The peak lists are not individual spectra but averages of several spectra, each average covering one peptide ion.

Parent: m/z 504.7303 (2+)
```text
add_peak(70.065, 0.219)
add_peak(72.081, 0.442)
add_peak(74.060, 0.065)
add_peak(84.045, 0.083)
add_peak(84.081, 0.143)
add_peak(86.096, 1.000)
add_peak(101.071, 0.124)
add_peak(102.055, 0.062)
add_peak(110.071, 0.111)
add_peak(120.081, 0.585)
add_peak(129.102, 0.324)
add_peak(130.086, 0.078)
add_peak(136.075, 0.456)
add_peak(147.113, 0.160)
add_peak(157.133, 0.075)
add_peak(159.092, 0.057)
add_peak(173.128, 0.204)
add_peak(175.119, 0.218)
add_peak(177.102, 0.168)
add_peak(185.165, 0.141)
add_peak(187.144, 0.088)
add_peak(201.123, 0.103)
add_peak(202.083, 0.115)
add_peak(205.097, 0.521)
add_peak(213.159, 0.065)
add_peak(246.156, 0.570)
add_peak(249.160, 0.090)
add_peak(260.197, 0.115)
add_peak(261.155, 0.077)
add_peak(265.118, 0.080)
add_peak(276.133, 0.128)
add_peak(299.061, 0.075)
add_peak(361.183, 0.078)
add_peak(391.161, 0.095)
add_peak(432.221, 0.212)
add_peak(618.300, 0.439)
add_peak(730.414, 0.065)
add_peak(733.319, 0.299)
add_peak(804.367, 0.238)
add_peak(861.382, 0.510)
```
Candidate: FGADWADAR
Chance of being right: 0.99
Competing matches: n/a
Chemical formula: C45H61N13O14
Calculated monoisotopic mass: 1007.4461 Da
Cleavages seen: 8 of 8
Protein's organism: Escherichia coli
Ion assignments: 120.081 immonium F | 159.092 immonium W | 175.119 y1 | 177.102 a2 | 205.097 b2 | 246.156 y2 | 276.133 b3 | 361.183 y3 | 391.161 b4 | 432.221 y4 | 618.300 y5 | 733.319 y6 | 804.367 y7 | 861.382 y8

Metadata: Sample source (organism): Escherichia coli. Fragmentation | HCD.